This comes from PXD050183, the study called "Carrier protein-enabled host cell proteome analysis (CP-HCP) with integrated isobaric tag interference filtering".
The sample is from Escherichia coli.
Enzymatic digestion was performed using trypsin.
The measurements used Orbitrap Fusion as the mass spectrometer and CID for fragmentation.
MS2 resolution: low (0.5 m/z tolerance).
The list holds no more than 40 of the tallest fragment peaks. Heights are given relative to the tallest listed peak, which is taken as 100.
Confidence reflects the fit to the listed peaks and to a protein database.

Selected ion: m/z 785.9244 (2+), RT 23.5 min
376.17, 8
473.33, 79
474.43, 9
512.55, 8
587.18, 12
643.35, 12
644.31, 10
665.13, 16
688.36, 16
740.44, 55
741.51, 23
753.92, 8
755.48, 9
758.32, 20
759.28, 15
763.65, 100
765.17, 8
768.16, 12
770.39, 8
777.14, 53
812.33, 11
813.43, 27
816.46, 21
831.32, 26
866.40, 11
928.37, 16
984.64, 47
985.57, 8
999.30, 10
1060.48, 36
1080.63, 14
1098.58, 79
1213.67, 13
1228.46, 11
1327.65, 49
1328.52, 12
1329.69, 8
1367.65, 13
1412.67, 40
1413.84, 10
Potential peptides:
- VDEDQPFPAVPK(+229.16), 0.99
Elemental formula: C69[13C]4H112N15[15N]O22
Calculated monoisotopic mass: 1569.8242 Da
Error: +6.4 ppm
Share of listed intensity explained: 46%
Cleavages seen: 6 of 11
Source protein: Beta-galactosidase (lacZ, Q8X685)
Organism: Escherichia coli
Order not fixed by the main ion series: V1-Q5, P6-F7
Annotation:
376.17 y1
473.33 y2
643.35 y4
740.44 y5
984.64 y7
587.18 b5
831.32 b7
928.37 b8
999.30 b9
1098.58 b10
777.14 precursor-H2O^2+
474.43 y2 13C
741.51 y5 13C
985.57 y7 13C